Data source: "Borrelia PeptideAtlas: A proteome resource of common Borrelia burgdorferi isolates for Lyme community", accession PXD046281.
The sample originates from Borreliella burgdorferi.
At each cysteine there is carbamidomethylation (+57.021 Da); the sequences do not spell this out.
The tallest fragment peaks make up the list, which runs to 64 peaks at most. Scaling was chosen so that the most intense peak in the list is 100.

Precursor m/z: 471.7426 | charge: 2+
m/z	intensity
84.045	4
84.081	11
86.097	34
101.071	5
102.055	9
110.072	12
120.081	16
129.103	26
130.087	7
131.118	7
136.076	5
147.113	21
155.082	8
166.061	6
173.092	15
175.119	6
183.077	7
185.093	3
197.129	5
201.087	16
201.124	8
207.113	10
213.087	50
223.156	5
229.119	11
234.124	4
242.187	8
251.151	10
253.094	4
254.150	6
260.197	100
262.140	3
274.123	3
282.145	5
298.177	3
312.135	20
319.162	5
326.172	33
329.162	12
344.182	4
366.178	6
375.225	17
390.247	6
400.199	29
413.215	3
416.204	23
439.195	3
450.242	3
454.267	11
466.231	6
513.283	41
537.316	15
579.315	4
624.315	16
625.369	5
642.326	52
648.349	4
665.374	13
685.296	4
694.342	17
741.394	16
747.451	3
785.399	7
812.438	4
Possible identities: no confident match
Precursor neutral mass: 941.471 Da